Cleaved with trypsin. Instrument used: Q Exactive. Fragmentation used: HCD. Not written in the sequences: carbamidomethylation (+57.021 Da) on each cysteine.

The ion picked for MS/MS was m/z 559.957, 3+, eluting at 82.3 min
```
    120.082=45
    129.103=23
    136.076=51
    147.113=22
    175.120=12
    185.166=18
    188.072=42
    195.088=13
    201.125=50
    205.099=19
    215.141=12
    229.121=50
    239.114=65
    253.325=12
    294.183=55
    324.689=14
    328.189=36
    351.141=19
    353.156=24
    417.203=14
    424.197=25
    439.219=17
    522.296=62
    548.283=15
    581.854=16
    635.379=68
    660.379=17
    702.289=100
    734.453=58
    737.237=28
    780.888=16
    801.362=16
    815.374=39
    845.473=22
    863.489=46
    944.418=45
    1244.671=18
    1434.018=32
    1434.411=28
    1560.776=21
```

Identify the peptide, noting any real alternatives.
THNAYDLEVIDIFK, firm, 99%

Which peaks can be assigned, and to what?
120.082 [Imm-F], 129.103 [y1-H2O], 136.076 [Imm-Y], 147.113 [y1], 201.125 [int. DL-CO], 229.121 [int. DL], 239.114 [b2], 294.183 [y2], 328.189 [int. VID], 353.156 [b3], 424.197 [b4], 522.296 [y4], 635.379 [y5], 702.289 [b6], 734.453 [y6], 815.374 [b7], 845.473 [y7-H2O], 863.489 [y7], 944.418 [b8]

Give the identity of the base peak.
The peak at m/z 702.289 belongs to b6, i.e. the first 6 residues (THNAYD), charge 1+.